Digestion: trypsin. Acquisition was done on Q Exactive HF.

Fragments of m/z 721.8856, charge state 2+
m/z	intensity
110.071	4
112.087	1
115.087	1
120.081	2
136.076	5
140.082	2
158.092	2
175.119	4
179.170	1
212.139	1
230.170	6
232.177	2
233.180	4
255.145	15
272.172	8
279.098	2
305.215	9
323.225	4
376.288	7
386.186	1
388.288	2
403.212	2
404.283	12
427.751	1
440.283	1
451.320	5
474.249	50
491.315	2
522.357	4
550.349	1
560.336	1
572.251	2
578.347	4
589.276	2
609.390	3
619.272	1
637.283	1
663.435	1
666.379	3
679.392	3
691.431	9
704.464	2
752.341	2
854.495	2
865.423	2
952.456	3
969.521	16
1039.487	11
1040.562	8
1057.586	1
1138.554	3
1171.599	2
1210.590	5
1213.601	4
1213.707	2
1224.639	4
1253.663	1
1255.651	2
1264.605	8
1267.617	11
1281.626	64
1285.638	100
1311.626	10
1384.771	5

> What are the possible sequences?
[TMTpro]-VSSLYDAMPR
Confidence in the match: 99%
Also possible: none found

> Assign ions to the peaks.
112.087 is imm R-NH3; 136.076 is imm Y; 158.092 is y1-NH3; 175.119 is y1; 255.145 is y2-NH3; 272.172 is y2; 305.215 is tag ion; 376.288 is a1; 386.186 is y3-NH3; 403.212 is y3; 404.283 is b1; 474.249 is y4; 491.315 is b2; 550.349 is a3; 560.336 is b3-H2O; 572.251 is y5-NH3; 578.347 is b3; 589.276 is y5; 663.435 is a4; 691.431 is b4; 752.341 is y6; 854.495 is b5; 865.423 is y7; 952.456 is y8; 969.521 is b6; 1039.487 is y9; 1040.562 is b7; 1171.599 is b8

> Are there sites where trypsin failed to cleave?
No, none.

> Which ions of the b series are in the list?
b1, b2, b3, b4, b5, b6, b7 and b8.

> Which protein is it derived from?
Plectin (Plec, P30427), residues 398 to 407.